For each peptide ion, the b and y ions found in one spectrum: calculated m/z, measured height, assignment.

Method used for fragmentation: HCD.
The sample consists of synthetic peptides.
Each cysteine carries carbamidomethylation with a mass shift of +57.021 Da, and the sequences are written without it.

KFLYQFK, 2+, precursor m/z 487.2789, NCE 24
147.1128 (rel. 9.0) <y1>
276.1707 (rel. 11.0) <b2>
294.1812 (rel. 10.0) <y2>
389.2547 (rel. 5.0) <b3>
422.2398 (rel. 6.0) <y3>
423.2314 (rel. 1.0) <y6²⁺>
552.3181 (rel. 2.0) <b4>
585.3031 (rel. 22.0) <y4>
680.3766 (rel. 5.0) <b5>
698.3872 (rel. 62.0) <y5>
827.4450 (rel. 7.0) <b6>
845.4556 (rel. 100.0) <y6>

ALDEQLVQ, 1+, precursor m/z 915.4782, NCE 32
147.0764 (rel. 27.0) <y1>
185.1284 (rel. 28.0) <b2>
246.1448 (rel. 20.0) <y2>
300.1554 (rel. 57.0) <b3>
429.1980 (rel. 47.0) <b4>
487.2875 (rel. 5.0) <y4>
557.2566 (rel. 100.0) <b5>
670.3406 (rel. 65.0) <b6>
769.4091 (rel. 10.0) <b7>

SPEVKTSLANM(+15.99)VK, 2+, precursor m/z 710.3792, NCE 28
147.1128 (rel. 16.0) <y1>
185.0921 (rel. 28.0) <b2>
246.1812 (rel. 9.3) <y2>
314.1347 (rel. 96.0) <b3>
393.2166 (rel. 6.7) <y3>
413.2031 (rel. 66.7) <b4>
504.2813 (rel. 12.0) <y9²⁺>
507.2596 (rel. 14.7) <y4>
514.2745 (rel. 8.0) <b10²⁺>
541.2980 (rel. 25.3) <b5>
553.8156 (rel. 29.3) <y10²⁺>
578.2966 (rel. 21.3) <y5>
587.7922 (rel. 18.7) <b11²⁺>
618.3369 (rel. 25.3) <y11²⁺>
642.3457 (rel. 22.7) <b6>
666.8632 (rel. 24.0) <y12²⁺>
691.3807 (rel. 16.0) <y6>
729.3777 (rel. 5.3) <b7>
778.4128 (rel. 37.3) <y7>
842.4618 (rel. 4.0) <b8>
879.4604 (rel. 100.0) <y8>
913.4989 (rel. 10.7) <b9>
1007.5554 (rel. 78.7) <y9>
1027.5419 (rel. 6.7) <b10>
1106.6238 (rel. 22.7) <y10>
1174.5773 (rel. 5.3) <b11>
1235.6664 (rel. 13.3) <y11>
1273.6456 (rel. 8.0) <b12>

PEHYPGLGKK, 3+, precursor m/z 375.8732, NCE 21
147.1128 (rel. 13.0) <y1>
182.5844 (rel. 2.0) <b3²⁺>
223.1603 (rel. 4.0) <y4²⁺>
227.1026 (rel. 7.0) <b2>
264.1161 (rel. 14.0) <b4²⁺>
300.1974 (rel. 100.0) <y6²⁺>
312.6425 (rel. 5.0) <b5²⁺>
332.2292 (rel. 22.0) <y3>
341.1532 (rel. 16.0) <b6²⁺>
364.1616 (rel. 65.0) <b3>
381.7291 (rel. 18.0) <y7²⁺>
397.6952 (rel. 6.0) <b7²⁺>
445.3133 (rel. 14.0) <y4>
450.2585 (rel. 20.0) <y8²⁺>
490.2534 (rel. 8.0) <b9²⁺>
502.3347 (rel. 40.0) <y5>
514.7798 (rel. 14.0) <y9²⁺>
527.2249 (rel. 44.0) <b4>
599.3875 (rel. 55.0) <y6>
681.2991 (rel. 13.0) <b6>
762.4509 (rel. 4.0) <y7>
794.3832 (rel. 3.0) <b7>
851.4046 (rel. 5.0) <b8>

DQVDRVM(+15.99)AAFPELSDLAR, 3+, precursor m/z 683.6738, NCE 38
175.1190 (rel. 17.0) <y1>
244.0928 (rel. 25.0) <b2>
246.1561 (rel. 3.0) <y2>
343.1612 (rel. 1.0) <b3>
359.2401 (rel. 34.0) <y3>
430.7002 (rel. 10.0) <b7²⁺>
450.7429 (rel. 17.0) <y8²⁺>
466.2187 (rel. 10.0) <b8²⁺>
474.2671 (rel. 7.0) <y4>
561.2991 (rel. 28.0) <y5>
614.2892 (rel. 8.0) <b5>
674.3832 (rel. 45.0) <y6>
713.3577 (rel. 5.0) <b6>
796.4167 (rel. 1.0) <y14²⁺>
803.4258 (rel. 29.0) <y7>
853.9302 (rel. 2.0) <y15²⁺>
860.3931 (rel. 7.0) <b7>
900.4785 (rel. 100.0) <y8>
931.4302 (rel. 8.0) <b8>
1002.4673 (rel. 23.0) <b9>
1047.5470 (rel. 15.0) <y9>
1118.5841 (rel. 2.0) <y10>
1149.5358 (rel. 9.0) <b10>

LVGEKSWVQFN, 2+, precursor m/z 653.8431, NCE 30
133.0608 (rel. 72.0) <y1>
213.1598 (rel. 57.0) <b2>
270.1812 (rel. 7.0) <b3>
280.1292 (rel. 100.0) <y2>
399.2238 (rel. 11.0) <b4>
408.1878 (rel. 13.0) <y3>
450.2529 (rel. 4.0) <b8²⁺>
507.2562 (rel. 4.0) <y4>
514.2822 (rel. 6.0) <b9²⁺>
527.3188 (rel. 11.0) <b5>
587.8164 (rel. 4.0) <b10²⁺>
614.3508 (rel. 9.0) <b6>
693.3355 (rel. 3.0) <y5>
780.3675 (rel. 5.0) <y6>
800.4301 (rel. 21.0) <b7>
899.4985 (rel. 45.0) <b8>
908.4625 (rel. 8.0) <y7>
1027.5571 (rel. 46.0) <b9>
1037.5051 (rel. 3.0) <y8>
1094.5265 (rel. 49.0) <y9>
1174.6255 (rel. 4.0) <b10>
1193.5950 (rel. 5.0) <y10>

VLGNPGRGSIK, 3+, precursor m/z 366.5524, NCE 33
147.1128 (rel. 38.0) <y1>
213.1598 (rel. 10.0) <b2>
260.1969 (rel. 3.0) <y2>
357.7165 (rel. 87.0) <y7²⁺>
384.2242 (rel. 1.0) <b4>
414.7379 (rel. 10.0) <y8²⁺>
443.2487 (rel. 29.0) <y9²⁺>
499.7907 (rel. 13.0) <y10²⁺>
560.3515 (rel. 2.0) <y5>
617.3729 (rel. 13.0) <y6>
714.4257 (rel. 100.0) <y7>
828.4686 (rel. 5.0) <y8>
885.4901 (rel. 18.0) <y9>

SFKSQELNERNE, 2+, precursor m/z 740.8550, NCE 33
148.0604 (rel. 27.0) <y1>
235.1077 (rel. 7.0) <b2>
418.2045 (rel. 9.0) <y3>
450.2347 (rel. 9.0) <b4>
578.2933 (rel. 11.0) <b5>
623.8047 (rel. 44.0) <y10²⁺>
661.2900 (rel. 18.0) <y5>
667.3284 (rel. 9.0) <b11²⁺>
697.3389 (rel. 11.0) <y11²⁺>
774.3741 (rel. 25.0) <y6>
903.4166 (rel. 22.0) <y7>
1031.4752 (rel. 32.0) <y8>
1118.5072 (rel. 100.0) <y9>
1246.6022 (rel. 14.0) <y10>

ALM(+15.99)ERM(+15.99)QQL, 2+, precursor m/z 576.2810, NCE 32
132.1019 (rel. 17.6) <y1>
185.1284 (rel. 100.0) <b2>
260.1605 (rel. 16.5) <y2>
332.1638 (rel. 25.3) <b3>
446.7044 (rel. 33.0) <b7²⁺>
461.2065 (rel. 8.8) <b4>
510.7337 (rel. 15.4) <b8²⁺>
617.3076 (rel. 26.4) <b5>
691.3556 (rel. 23.1) <y5>
764.3430 (rel. 36.3) <b6>
820.3982 (rel. 58.3) <y6>
892.4016 (rel. 79.1) <b7>
967.4336 (rel. 74.7) <y7>
1020.4601 (rel. 13.2) <b8>

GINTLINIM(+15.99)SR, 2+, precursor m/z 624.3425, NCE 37
171.1128 (rel. 46.7) <b2>
175.1190 (rel. 33.3) <y1>
262.1510 (rel. 24.4) <y2>
285.1557 (rel. 40.0) <b3>
386.2034 (rel. 28.9) <b4>
409.1864 (rel. 20.0) <y3>
482.2682 (rel. 6.7) <y8²⁺>
499.2875 (rel. 6.7) <b5>
522.2704 (rel. 17.8) <y4>
636.3134 (rel. 75.5) <y5>
749.3975 (rel. 100.0) <y6>
862.4815 (rel. 33.3) <y7>
963.5292 (rel. 11.1) <y8>
1077.5721 (rel. 8.9) <y9>

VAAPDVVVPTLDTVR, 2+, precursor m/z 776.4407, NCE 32
171.1128 (rel. 18.0) <b2>
175.1190 (rel. 3.0) <y1>
242.1499 (rel. 6.0) <b3>
375.2350 (rel. 7.0) <y3>
401.2269 (rel. 2.0) <y7²⁺>
454.2296 (rel. 3.0) <b5>
490.2620 (rel. 2.0) <y4>
553.2980 (rel. 7.0) <b6>
652.3665 (rel. 5.0) <b7>
655.8694 (rel. 3.0) <y12²⁺>
704.3937 (rel. 2.0) <y6>
801.4465 (rel. 100.0) <y7>
900.5149 (rel. 38.0) <y8>
999.5833 (rel. 33.0) <y9>
1098.6517 (rel. 8.0) <y10>
1213.6787 (rel. 6.0) <y11>
1310.7314 (rel. 12.0) <y12>

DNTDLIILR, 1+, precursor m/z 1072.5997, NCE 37
175.1190 (rel. 64.0) <y1>
230.0771 (rel. 38.0) <b2>
288.2030 (rel. 14.0) <y2>
331.1248 (rel. 24.0) <b3>
401.2871 (rel. 12.0) <y3>
446.1518 (rel. 99.0) <b4>
514.3712 (rel. 9.0) <y4>
559.2358 (rel. 60.0) <b5>
627.4552 (rel. 100.0) <y5>
672.3199 (rel. 14.0) <b6>
742.4822 (rel. 7.0) <y6>
785.4039 (rel. 2.0) <b7>
843.5298 (rel. 3.0) <y7>
957.5728 (rel. 38.0) <y8>

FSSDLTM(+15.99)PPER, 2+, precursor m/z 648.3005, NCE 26
175.1190 (rel. 4.0) <y1>
235.1077 (rel. 31.0) <b2>
322.1397 (rel. 1.0) <b3>
323.1549 (rel. 1.0) <y5²⁺>
373.6787 (rel. 3.0) <y6²⁺>
401.2143 (rel. 3.0) <y3>
430.2207 (rel. 5.0) <y7²⁺>
437.1667 (rel. 14.0) <b4>
487.7342 (rel. 1.0) <y8²⁺>
498.2671 (rel. 100.0) <y4>
531.2502 (rel. 8.0) <y9²⁺>
550.2507 (rel. 8.0) <b5>
574.7662 (rel. 3.0) <y10²⁺>
645.3025 (rel. 30.0) <y5>
651.2985 (rel. 4.0) <b6>
746.3502 (rel. 67.0) <y6>
798.3339 (rel. 10.0) <b7>
859.4342 (rel. 21.0) <y7>
974.4612 (rel. 20.0) <y8>
1061.4932 (rel. 48.0) <y9>
1148.5253 (rel. 15.0) <y10>

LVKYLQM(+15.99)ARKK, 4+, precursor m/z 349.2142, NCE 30
147.1128 (rel. 10.0) <y1>
213.1598 (rel. 3.0) <b2>
325.1943 (rel. 4.0) <y5²⁺>
373.2340 (rel. 10.0) <b6²⁺>
389.2236 (rel. 20.0) <y6²⁺>
394.5656 (rel. 16.0) <y9³⁺>
427.5884 (rel. 4.0) <y10³⁺>
431.3089 (rel. 5.0) <y3>
445.7657 (rel. 29.0) <y7²⁺>
502.3460 (rel. 15.0) <y4>
504.3181 (rel. 5.0) <b4>
527.2973 (rel. 100.0) <y8²⁺>
591.3448 (rel. 39.0) <y9²⁺>
649.3814 (rel. 16.0) <y5>
777.4399 (rel. 17.0) <y6>
890.5240 (rel. 6.0) <y7>